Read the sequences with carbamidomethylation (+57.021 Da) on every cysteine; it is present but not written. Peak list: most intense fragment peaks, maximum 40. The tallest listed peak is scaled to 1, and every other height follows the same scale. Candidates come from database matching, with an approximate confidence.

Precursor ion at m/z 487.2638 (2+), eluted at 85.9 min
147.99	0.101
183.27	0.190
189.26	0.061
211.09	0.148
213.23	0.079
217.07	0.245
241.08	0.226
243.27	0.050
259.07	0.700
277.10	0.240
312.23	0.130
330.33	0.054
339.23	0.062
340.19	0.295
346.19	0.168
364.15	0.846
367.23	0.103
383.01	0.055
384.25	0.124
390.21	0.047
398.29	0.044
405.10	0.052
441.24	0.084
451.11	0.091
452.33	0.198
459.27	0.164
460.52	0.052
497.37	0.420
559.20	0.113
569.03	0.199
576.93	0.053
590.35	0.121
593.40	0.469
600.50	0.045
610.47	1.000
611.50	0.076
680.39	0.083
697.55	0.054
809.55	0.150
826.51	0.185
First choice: VIGNIISEE
Confidence in the match: very high
Mods: none | Precursor error: +0.3 ppm | Matched intensity: 67% | Backbone bonds with an ion: 6 of 8 | Protein: ATP-dependent 6-phosphofructokinase (pfk1, O42938) | Position in protein: 827-835 | Protein's organism: Schizosaccharomyces pombe | Residues whose order the peaks leave open: V1-I2, G3-N4
Ions assigned:
147.99	0.101 = y1
183.27	0.190 = ?
189.26	0.061 = ?
211.09	0.148 = ?
213.23	0.079 = b2
217.07	0.245 = ?
241.08	0.226 = ?
243.27	0.050 = ?
259.07	0.700 = y2-18
277.10	0.240 = y2
312.23	0.130 = ?
330.33	0.054 = ?
339.23	0.062 = ?
340.19	0.295 = ?
346.19	0.168 = y3-18
364.15	0.846 = y3
367.23	0.103 = b4-17
383.01	0.055 = ?
384.25	0.124 = b4
390.21	0.047 = ?
398.29	0.044 = ?
405.10	0.052 = ?
441.24	0.084 = ?
451.11	0.091 = ?
452.33	0.198 = ?
459.27	0.164 = y4-18
460.52	0.052 = ?
497.37	0.420 = b5
559.20	0.113 = ?
569.03	0.199 = ?
576.93	0.053 = ?
590.35	0.121 = y5
593.40	0.469 = b6-17
600.50	0.045 = ?
610.47	1.000 = b6
611.50	0.076 = b6 isotope
680.39	0.083 = b7-17
697.55	0.054 = b7
809.55	0.150 = b8-17
826.51	0.185 = b8

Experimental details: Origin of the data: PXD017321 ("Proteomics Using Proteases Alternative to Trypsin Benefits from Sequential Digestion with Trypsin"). The sample derives from Schizosaccharomyces pombe OY26. Recorded for this sample: strain: oy26; material: whole cell lysate; extract: in-gel digest with GluC. Proteolysis was carried out with Glu-C. Mass spectrometer: LTQ Orbitrap Elite. Fragmentation method: CID. Expect fragment mass errors of up to 0.5 m/z.